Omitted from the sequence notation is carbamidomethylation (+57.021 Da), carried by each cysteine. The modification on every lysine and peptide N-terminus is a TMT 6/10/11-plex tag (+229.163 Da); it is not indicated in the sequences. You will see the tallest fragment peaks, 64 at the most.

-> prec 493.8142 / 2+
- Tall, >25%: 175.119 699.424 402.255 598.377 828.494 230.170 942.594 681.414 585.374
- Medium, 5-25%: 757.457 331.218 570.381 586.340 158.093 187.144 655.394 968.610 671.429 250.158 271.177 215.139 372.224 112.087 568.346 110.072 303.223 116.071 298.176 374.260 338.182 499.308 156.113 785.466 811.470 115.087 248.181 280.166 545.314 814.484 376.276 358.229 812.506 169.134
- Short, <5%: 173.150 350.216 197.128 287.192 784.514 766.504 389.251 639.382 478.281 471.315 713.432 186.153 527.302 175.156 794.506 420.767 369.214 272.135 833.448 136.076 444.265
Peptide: TAPVTIR [firm]
Formula: C41[13C]4H80N11[15N]O12
Mass error: +1.5 ppm
Share of listed intensity explained: 67%
Bonds covered: 6 of 6
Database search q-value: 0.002
Stretches of unproven order: none
Fragment ions: {"y(1) +R": 175.119, "y(3) +TI": 389.251, "y(5) +PV": 585.374, "b(1) +T": 331.218, "b(2) +A": 402.255, "b(3) +P": 499.308, "b(4) +V": 598.377, "b(5) +T": 699.424, "b(6) +I": 812.506, "y(1)-17": 158.093, "y(2)-17": 271.177, "y(3)-17": 372.224, "y(5)-17": 568.346, "y(6)-17": 639.382, "b(5)-18": 681.414, "a(1)": 303.223, "a(2)": 374.260, "a(3)": 471.315, "a(4)": 570.381, "a(5)": 671.429, "a(6)": 784.514, "int(PV-28)": 169.134, "int(TI-28)": 187.144, "int(PV)": 197.128, "int(TI)": 215.139, "int(PVT-18)": 280.166, "int(PVT)": 298.176, "int(APVT)": 369.214, "imm(R-17)": 112.087, "cleaved tag": 230.170}

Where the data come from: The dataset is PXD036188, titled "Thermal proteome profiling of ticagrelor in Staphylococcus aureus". The specimen is from Staphylococcus aureus. Two-dimensional thermal proteome profiling (temperature and ticagrelor concentration) was used to find proteins whose stability or abundance changes when Staphylococcus aureus lysate or live cells are exposed to the antiplatelet drug ticagrelor. This was part of a study of drug combinations in Gram-positive bacteria, where ticagrelor synergised with cationic antibiotics. The sample: tmt mix: ticagrelor doses and temperatures (2D thermal proteome profiling). The sample was digested using trypsin. Instrument | Q Exactive.